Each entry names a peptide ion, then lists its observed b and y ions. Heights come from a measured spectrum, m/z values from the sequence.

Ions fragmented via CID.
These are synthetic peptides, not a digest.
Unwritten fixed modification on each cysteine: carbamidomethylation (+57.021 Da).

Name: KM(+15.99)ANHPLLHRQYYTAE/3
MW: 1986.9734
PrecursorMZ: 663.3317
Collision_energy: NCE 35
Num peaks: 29
219.10 76 y2
276.14 22 b2
299.64 22 b5(2+)
320.15 43 y3
348.17 22 b6(2+)
404.71 87 b7(2+)
461.22 119 b4
483.21 65 y4
529.78 98 b9(2+)
534.25 217 y8(2+)
590.79 999 y9(2+)
598.28 293 b5
646.27 315 y5
647.33 43 y10(2+)
671.86 33 b11(2+)
695.86 423 y11(2+)
753.39 228 b12(2+)
764.39 22 y12(2+)
774.33 43 y6
808.41 54 b7
821.41 119 y13(2+)
834.92 608 b13(2+)
856.93 239 y14(2+)
885.45 413 b14(2+)
921.50 662 b8
930.43 847 y7
1067.49 130 y8
1180.57 109 y9
1390.71 22 y11

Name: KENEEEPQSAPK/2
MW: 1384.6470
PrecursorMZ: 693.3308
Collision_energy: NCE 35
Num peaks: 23
244.17 380 y2
258.14 40 b2
315.20 80 y3
372.19 20 b3
402.23 100 y4
501.23 70 b4
530.29 20 y5
536.23 10 b9(2+)
620.28 10 b11(2+)
627.35 999 y6
629.28 20 y11(2+)
630.27 120 b5
756.39 350 y7
759.32 380 b6
856.37 20 b7
885.43 410 y8
984.43 90 b8
1014.47 170 y9
1071.46 90 b9
1128.52 420 y10
1142.50 789 b10
1239.55 80 b11
1257.56 400 y11

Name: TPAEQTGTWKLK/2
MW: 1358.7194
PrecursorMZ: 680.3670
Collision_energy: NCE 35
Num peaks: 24
260.20 176 y2
270.14 147 b3
388.29 118 y3
399.19 264 b4
417.25 59 y7(2+)
481.28 59 y8(2+)
527.25 206 b5
545.80 147 y9(2+)
550.77 118 b10(2+)
574.37 411 y4
581.32 676 y10(2+)
607.31 558 b11(2+)
628.29 206 b6
629.84 999 y11(2+)
685.32 59 b7
732.44 382 y6
786.36 88 b8
833.49 529 y7
961.55 441 y8
972.44 147 b9
1090.59 323 y9
1100.54 264 b10
1161.63 206 y10
1213.62 264 b11

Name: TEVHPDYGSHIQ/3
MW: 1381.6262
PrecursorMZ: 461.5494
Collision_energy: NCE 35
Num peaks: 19
147.08 40 y1
199.11 30 y3(2+)
231.10 230 b2
260.16 40 y2
340.16 40 b6(2+)
397.22 10 y3
421.69 20 b7(2+)
450.20 50 b8(2+)
467.22 20 b4
484.25 20 y4
527.24 50 y9(2+)
541.27 50 y5
562.24 130 b10(2+)
576.78 999 y10(2+)
618.79 170 b11(2+)
641.30 200 y11(2+)
704.34 70 y6
819.36 20 y7
916.42 180 y8

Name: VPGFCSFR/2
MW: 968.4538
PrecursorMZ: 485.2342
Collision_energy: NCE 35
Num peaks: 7
197.13 20 b2
409.22 20 y3
435.70 999 y7(2+)
569.25 60 y4
716.32 20 y5
773.34 150 y6
870.39 40 y7

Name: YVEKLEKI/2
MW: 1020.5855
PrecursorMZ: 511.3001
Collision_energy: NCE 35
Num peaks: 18
260.20 170 y2
260.64 30 b4(2+)
263.14 420 b2
315.71 20 y5(2+)
380.23 90 y6(2+)
381.71 30 b6(2+)
389.24 80 y3
392.18 90 b3
429.77 120 y7(2+)
445.75 529 b7(2+)
502.32 999 y4
520.28 40 b4
630.42 280 y5
633.36 90 b5
759.46 989 y6
762.40 400 b6
858.53 80 y7
890.50 170 b7

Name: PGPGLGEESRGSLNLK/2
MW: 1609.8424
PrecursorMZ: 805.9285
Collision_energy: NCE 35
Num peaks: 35
260.20 20 y2
309.16 40 b4
374.24 30 y3
422.24 100 b5
479.26 20 b6
487.32 20 y4
490.74 10 b10(2+)
562.77 30 b12(2+)
574.36 30 y5
595.31 20 y11(2+)
608.30 60 b7
619.31 40 b13(2+)
631.38 70 y6
651.85 20 y12(2+)
676.33 320 b14(2+)
680.36 30 y13(2+)
728.89 999 y14(2+)
732.88 290 b15(2+)
737.35 90 b8
757.40 430 y15(2+)
787.48 180 y7
874.51 180 y8
980.48 70 b10
1003.55 130 y9
1037.50 30 b11
1124.53 40 b12
1132.60 80 y10
1189.62 340 y11
1237.62 90 b13
1302.70 40 y12
1351.66 60 b14
1359.72 40 y13
1456.78 10 y14
1464.74 50 b15
1513.80 10 y15

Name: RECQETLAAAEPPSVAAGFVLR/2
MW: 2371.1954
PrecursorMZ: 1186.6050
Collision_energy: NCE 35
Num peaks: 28
534.34 10 y4
557.32 20 y11(2+)
662.40 20 y6
703.28 50 b5
728.40 10 y15(2+)
733.44 20 y7
804.33 10 b6
832.50 10 y8
899.99 10 y18(2+)
917.41 40 b7
919.54 20 y9
988.45 80 b8
1016.59 10 y10
1043.01 30 b20(2+)
1059.49 60 b9
1113.64 999 y11
1130.53 100 b10
1242.68 120 y12
1259.57 839 b11
1313.72 50 y13
1356.62 20 b12
1384.76 50 y14
1455.80 70 y15
1568.88 40 y16
1639.77 20 b15
1669.93 90 y17
1710.81 10 b16
1781.85 30 b17

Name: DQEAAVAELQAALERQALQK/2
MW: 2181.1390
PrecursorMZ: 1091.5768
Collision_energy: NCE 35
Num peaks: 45
373.14 20 b3
388.26 40 y3
444.17 30 b4
459.29 40 y4
515.21 90 b5
587.35 30 y5
614.28 80 b6
628.36 10 y11(2+)
684.90 20 y12(2+)
685.32 80 b7
743.45 300 y6
749.42 20 y13(2+)
784.94 120 y14(2+)
798.40 40 b15(2+)
814.36 110 b8
834.48 130 y15(2+)
862.43 20 b16(2+)
869.99 160 y16(2+)
872.49 210 y7
897.95 70 b17(2+)
905.51 260 y17(2+)
927.44 110 b9
954.49 40 b18(2+)
970.03 140 y18(2+)
985.58 270 y8
1018.52 20 b19(2+)
1034.06 999 y19(2+)
1055.50 40 b10
1056.62 320 y9
1126.54 100 b11
1127.65 430 y10
1197.57 70 b12
1255.71 340 y11
1310.66 40 b13
1368.80 350 y12
1439.70 30 b14
1497.84 280 y13
1568.88 500 y14
1595.80 100 b15
1667.94 120 y15
1723.86 80 b16
1738.98 60 y16
1794.90 150 b17
1810.02 20 y17
1907.98 220 b18

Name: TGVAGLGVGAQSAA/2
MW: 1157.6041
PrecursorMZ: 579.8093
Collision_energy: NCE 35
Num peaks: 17
248.12 119 y3
329.18 190 b4
376.18 119 y4
386.20 48 b5
447.22 190 y5
499.29 999 b6
504.24 571 y6
556.31 309 b7
603.31 95 y7
655.38 642 b8
660.33 928 y8
712.40 238 b9
773.42 71 y9
783.44 143 b10
830.44 476 y10
911.49 357 b11
998.53 214 b12

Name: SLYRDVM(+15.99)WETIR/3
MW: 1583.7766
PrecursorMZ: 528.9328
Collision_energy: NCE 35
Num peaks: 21
201.12 70 b2
288.20 20 y2
352.69 80 y5(2+)
367.70 20 b6(2+)
389.25 150 y3
426.21 80 y6(2+)
441.21 250 b7(2+)
475.74 50 y7(2+)
518.29 130 y4
520.29 90 b4
598.77 100 b9(2+)
611.31 50 y9(2+)
635.31 40 b5
649.30 20 b10(2+)
692.84 999 y10(2+)
704.37 310 y5
705.84 120 b11(2+)
734.38 70 b6
749.38 20 y11(2+)
851.41 40 y6
881.42 80 b7

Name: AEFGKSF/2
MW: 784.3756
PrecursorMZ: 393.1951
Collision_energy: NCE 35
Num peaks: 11
166.09 20 y1
201.09 440 b2
253.12 20 y2
293.16 40 y5(2+)
348.16 70 b3
357.68 20 y6(2+)
381.21 30 y3
438.23 150 y4
533.27 10 b5
585.30 999 y5
620.30 20 b6

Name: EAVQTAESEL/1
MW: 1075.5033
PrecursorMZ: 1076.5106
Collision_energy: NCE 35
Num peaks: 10
428.21 20 b4
529.26 60 b5
548.26 20 y5
600.30 110 b6
649.30 140 y6
729.34 360 b7
777.36 160 y7
816.37 310 b8
876.43 80 y8
945.42 999 b9